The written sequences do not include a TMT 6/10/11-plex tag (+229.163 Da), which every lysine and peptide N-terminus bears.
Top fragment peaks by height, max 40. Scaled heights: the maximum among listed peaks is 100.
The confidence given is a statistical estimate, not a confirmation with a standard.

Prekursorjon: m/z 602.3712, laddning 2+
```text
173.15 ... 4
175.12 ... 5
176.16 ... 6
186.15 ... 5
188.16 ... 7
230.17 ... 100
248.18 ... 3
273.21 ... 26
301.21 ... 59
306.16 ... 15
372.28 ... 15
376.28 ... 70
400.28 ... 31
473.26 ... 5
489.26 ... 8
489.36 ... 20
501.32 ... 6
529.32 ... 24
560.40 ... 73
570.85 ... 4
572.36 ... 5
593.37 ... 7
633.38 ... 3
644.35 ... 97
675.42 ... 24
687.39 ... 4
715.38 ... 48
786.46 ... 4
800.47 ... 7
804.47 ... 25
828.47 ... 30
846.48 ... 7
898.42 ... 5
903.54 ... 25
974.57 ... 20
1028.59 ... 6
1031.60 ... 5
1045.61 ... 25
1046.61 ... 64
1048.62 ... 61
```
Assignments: [(376.28, "y1 +K"), (489.36, "y2 +I"), (560.40, "y3 +A"), (675.42, "y4 +D"), (804.47, "y5 +E"), (903.54, "y6 +V"), (301.21, "b1 +A"), (400.28, "b2 +V"), (529.32, "b3 +E"), (644.35, "b4 +D"), (715.38, "b5 +A"), (828.47, "b6 +I"), (786.46, "y5-H2O"), (273.21, "a1"), (372.28, "a2"), (501.32, "a3"), (687.39, "a5"), (800.47, "a6"), (593.37, "p-H2O 2+"), (230.17, "intact tag")]
Proposed sequence: AVEDAIK
ID confidence: 0.99
Mods: only the fixed ones
Theoretical neutral mass: 1202.7276 Da
Precursor error: +0.2 ppm
Intensity explained: 73%
Cleavages seen: 6 of 6
Protein match: GH27759p (Dmel\CG1136, Q9VZJ2)
Residues: 98-104
Protein's organism: Drosophila melanogaster
Precursor neutral mass: 1202.728 Da

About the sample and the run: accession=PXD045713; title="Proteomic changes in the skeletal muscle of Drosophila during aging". The sample material stems from Drosophila melanogaster. Recorded for this sample: run type: fraction series; strain: w1118; material: thorax (skeletal muscle), male; mixed conditions: age 1 week and 8 weeks; fraction: 9. Enzymatic digestion was performed using trypsin. Spectra from Orbitrap Fusion, fragmentation method HCD.